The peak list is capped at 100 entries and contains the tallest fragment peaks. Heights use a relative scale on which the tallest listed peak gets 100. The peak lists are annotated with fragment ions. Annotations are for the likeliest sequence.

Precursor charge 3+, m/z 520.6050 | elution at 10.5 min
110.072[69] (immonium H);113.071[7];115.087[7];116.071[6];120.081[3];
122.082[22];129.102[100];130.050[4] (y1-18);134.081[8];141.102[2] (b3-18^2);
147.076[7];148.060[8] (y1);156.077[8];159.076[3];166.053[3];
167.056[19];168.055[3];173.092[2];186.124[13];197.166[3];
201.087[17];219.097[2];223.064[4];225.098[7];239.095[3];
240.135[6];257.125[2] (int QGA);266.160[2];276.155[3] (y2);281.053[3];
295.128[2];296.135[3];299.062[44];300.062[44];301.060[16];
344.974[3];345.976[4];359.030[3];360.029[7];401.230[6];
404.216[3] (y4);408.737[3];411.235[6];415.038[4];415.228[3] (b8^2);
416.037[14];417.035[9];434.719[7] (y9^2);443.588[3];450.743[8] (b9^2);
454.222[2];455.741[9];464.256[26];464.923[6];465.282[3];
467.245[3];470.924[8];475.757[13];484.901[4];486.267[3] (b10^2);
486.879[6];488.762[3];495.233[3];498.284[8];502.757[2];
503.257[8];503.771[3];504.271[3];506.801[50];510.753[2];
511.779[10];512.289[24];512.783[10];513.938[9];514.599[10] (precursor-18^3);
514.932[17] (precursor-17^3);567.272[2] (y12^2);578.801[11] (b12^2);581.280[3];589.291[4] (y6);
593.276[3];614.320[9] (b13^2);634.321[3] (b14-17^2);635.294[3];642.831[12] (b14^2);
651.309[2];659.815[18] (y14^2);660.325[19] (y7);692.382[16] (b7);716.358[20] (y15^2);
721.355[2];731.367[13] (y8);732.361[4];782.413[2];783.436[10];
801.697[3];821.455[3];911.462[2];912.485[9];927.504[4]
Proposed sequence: KLGQGAHHAAGQAGKE
Confidence: 99%
Mods: none
Molecular formula: C65H106N24O21
Mass error: -2.1 ppm
Intensity explained: 28%
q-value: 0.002
Taxon: Homo sapiens

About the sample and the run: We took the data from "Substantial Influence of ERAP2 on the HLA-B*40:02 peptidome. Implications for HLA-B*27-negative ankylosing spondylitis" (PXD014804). This sample is of Homo sapiens origin. Sample details: strain: HMy2.C1R transfected with HLA-B*40:02; material: B lymphoblastoid cells; extract: HLA class I-bound peptides (W6/32 immunoaffinity, acid elution). Measurement was carried out with no protease digestion. Mass spectrometer: Q Exactive. Fragmentation method: HCD.